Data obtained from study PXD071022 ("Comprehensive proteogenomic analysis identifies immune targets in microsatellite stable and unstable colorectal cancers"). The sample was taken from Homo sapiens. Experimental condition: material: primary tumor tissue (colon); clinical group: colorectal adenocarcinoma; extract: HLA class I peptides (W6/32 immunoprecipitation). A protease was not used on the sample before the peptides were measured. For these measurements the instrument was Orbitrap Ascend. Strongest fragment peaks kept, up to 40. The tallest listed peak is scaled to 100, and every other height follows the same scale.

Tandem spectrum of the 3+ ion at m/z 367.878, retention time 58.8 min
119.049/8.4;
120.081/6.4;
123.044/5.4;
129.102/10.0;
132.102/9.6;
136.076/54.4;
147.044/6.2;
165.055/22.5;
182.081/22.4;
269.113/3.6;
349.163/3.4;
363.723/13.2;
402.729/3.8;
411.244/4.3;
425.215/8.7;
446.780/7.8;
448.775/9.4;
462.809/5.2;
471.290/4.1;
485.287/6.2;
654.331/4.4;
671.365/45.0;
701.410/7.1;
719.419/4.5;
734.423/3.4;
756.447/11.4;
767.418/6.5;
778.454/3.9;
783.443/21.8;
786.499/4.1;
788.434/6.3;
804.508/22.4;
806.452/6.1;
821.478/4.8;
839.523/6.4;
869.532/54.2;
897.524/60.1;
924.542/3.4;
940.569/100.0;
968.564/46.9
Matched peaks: 182.081 = y1; 129.102 = b2++; 821.478 = b7; 411.244 = b7++; 402.729 = b7-NH3++; 120.081 = imm F; 136.076 = imm Y
Peptide call: KKRGFGFVY
Estimated confidence: 90%
Monoisotopic mass: 1100.6131 Da
Explained intensity: 17%
Backbone bonds with an ion: 3 of 8
Observed mass: 1100.612 Da